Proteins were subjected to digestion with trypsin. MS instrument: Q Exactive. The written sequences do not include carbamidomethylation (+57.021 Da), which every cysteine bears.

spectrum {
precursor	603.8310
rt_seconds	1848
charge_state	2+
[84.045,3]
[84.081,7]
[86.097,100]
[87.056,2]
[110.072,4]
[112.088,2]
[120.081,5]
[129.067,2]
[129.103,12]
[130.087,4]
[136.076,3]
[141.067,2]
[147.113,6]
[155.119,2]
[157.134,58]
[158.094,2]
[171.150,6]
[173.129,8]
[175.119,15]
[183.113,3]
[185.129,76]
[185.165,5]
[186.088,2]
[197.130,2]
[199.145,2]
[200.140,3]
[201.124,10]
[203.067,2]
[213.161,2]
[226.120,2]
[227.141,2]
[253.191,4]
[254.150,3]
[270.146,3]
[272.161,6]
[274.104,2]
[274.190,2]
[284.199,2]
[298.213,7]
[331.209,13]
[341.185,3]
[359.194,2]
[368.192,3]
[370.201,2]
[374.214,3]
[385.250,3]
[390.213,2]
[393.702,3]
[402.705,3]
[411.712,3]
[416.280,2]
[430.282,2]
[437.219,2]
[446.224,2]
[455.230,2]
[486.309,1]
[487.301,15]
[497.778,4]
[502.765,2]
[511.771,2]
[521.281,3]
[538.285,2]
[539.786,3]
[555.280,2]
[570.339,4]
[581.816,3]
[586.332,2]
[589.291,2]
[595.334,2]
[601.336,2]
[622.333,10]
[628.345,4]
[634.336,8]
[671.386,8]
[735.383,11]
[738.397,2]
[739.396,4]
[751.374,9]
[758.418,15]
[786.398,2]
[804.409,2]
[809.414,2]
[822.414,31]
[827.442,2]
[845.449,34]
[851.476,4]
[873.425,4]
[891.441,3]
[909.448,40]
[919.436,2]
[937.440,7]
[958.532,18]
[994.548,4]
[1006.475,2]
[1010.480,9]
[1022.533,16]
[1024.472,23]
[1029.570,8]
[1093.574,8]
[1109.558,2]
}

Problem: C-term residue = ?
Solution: Arginine [R].

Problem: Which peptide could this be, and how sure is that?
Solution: {"IALSSTM[Oxidation]GVGVR": "high, 99%"}

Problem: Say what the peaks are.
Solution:
- immonium L/I, 86.10
- immonium R-NH3, 112.09
- a2+, 157.13
- y1-NH3+, 158.09
- internal LS-CO, 173.13
- y1+, 175.12
- internal LS-H2O, 183.11
- b2+, 185.13
- internal LS, 201.12
- internal ALS-H2O, 254.15
- internal ALS, 272.16
- y2+, 274.19
- b3+, 298.21
- y3+, 331.21
- y7-H2O++, 359.19
- y7++, 368.19
- b4+, 385.25
- y8-H2O++, 402.71
- y8++, 411.71
- y4+, 430.28
- y9-H2O++, 446.22
- y9++, 455.23
- y5+, 487.30
- y10-H2O++, 502.77
- y10++, 511.77
- y11-H2O++, 538.29
- y6-CH4SO+, 570.34
- y6+, 634.34
- y7-CH4SO+, 671.39
- y7+, 735.38
- y8-CH4SO+, 758.42
- y8-H2O+, 804.41
- y8+, 822.41
- y9-CH4SO+, 845.45
- y9-H2O+, 891.44
- y9+, 909.45
- y10-CH4SO+, 958.53
- y10+, 1022.53
- y11-CH4SO+, 1029.57
- y11+, 1093.57

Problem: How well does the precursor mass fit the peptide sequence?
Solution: From the calculated m/z, 603.8292, an error of +3.0 ppm follows.

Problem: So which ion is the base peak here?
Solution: For m/z 86.097, the assignment is immonium L/I: the immonium ion of leucine or isoleucine.